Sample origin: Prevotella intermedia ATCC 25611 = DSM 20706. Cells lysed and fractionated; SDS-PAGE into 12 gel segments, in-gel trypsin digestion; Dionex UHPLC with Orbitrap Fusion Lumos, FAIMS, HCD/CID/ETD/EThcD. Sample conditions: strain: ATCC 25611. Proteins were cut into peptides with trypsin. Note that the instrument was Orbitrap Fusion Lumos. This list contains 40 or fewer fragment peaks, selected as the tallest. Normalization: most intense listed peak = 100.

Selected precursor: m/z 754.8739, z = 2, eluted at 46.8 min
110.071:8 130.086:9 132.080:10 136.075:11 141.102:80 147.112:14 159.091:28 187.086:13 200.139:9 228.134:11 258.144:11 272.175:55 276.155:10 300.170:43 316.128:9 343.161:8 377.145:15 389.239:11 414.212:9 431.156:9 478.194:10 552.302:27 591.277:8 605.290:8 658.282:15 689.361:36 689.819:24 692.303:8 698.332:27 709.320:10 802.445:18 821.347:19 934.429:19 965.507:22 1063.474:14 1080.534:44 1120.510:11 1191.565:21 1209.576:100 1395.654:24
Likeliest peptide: IWEDYLHYLEK (prob. 0.99)
PTMs: none | Formula: C73H101N15O20 | Calculated mass: 1507.7347 Da | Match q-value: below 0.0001 | Precursor neutral mass: 1507.733 Da | Residues whose order the peaks leave open: none
Explained peaks: 110.071: immonium H | 130.086: y1-NH3 | 136.075: immonium Y | 147.112: y1 | 159.091: immonium W | 258.144: y2-H2O | 272.175: a2 | 276.155: y2 | 300.170: b2 | 316.128: int. WE | 389.239: y3 | 414.212: int. YLH | 431.156: int. WED | 552.302: y4 | 605.290: y9++ | 689.361: y5 | 689.819: y10-NH3++ | 698.332: y10++ | 802.445: y6 | 965.507: y7 | 1080.534: y8 | 1120.510: b8 | 1191.565: y9-H2O | 1209.576: y9 | 1395.654: y10